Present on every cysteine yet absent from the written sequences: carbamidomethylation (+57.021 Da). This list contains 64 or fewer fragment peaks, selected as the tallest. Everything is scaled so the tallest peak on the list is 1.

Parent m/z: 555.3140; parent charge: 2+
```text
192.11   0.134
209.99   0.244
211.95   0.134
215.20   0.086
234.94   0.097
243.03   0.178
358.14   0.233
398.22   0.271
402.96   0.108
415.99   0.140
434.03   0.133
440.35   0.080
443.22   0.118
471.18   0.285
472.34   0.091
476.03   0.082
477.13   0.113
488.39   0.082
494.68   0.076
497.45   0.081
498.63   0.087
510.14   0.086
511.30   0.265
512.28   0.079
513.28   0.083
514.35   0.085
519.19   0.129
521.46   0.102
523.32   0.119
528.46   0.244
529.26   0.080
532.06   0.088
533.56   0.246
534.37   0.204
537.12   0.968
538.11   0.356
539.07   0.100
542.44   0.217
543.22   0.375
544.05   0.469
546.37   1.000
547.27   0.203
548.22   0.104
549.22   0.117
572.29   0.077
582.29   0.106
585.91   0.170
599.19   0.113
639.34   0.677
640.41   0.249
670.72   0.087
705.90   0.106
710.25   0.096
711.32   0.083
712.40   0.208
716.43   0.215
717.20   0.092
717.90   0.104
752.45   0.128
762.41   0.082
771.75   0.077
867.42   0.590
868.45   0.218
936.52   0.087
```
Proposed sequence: LEDLGAIPGPK - very high
Elemental formula: C50H84N12O16
Mass error: +0.6 ppm
Cleavages seen: 6 of 10
Residues the ladder does not order: L1-E2, P8-K11
Peak annotations: a2 (215.20), b2 (243.03), b3 (358.14), y4 (398.22), a4 (443.22), b4 (471.18), b4+i (472.34), b5-H2O (510.14), y5 (511.30), y5+i (512.28), parent-H2O^2 (546.37), y6 (582.29), b6 (599.19), y7 (639.34), y7+i (640.41), b7 (712.40), y8 (752.45), y9 (867.42), y9+i (868.45)

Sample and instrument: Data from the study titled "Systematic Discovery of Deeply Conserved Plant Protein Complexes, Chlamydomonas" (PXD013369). Species of origin: Chlamydomonas reinhardtii. The digesting enzyme was trypsin. Low-resolution MS/MS; allow 0.5 m/z on fragment masses.